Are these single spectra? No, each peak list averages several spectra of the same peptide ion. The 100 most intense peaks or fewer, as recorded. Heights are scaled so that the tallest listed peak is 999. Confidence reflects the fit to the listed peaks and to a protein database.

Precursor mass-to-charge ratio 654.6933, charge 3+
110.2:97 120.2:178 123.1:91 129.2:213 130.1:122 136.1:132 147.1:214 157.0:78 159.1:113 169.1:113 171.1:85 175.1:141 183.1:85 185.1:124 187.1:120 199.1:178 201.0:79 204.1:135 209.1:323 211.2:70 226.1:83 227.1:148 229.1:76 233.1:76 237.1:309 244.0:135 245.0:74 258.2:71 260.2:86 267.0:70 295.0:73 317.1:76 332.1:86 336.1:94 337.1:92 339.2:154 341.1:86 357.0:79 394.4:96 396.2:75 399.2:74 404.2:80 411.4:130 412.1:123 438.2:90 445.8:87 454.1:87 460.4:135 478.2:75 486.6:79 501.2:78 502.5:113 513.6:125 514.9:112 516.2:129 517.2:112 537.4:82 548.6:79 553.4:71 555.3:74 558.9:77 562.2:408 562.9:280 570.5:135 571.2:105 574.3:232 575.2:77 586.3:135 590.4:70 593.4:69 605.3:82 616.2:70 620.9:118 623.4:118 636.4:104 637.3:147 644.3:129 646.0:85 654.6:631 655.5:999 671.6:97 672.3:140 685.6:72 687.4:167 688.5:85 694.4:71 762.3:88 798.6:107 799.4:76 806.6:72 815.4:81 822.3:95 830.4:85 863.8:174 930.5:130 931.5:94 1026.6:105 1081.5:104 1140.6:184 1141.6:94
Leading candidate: HVIDKNDPLDQLGLSLGK - very strong
Molecular formula: C86H144N24O28
Explained intensity: 22%
Bonds covered: 12 of 17
Ion assignments:
147.1 y1
159.1 y3^2
187.1 y2-NH3
204.1 y2
209.1 a2
233.1 b4^2
237.1 b2
317.1 y3
404.2 y4
460.4 b8^2
574.3 y6
593.4 b5
685.6 y13^2
687.4 y7
688.5 y7+i
863.8 y16^2
930.5 y9
931.5 y9+i
1140.6 y11
1141.6 y11+i

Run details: The sample is from Zea mays. Fragmentation used: HCD. MS2 resolution: low (0.5 m/z tolerance).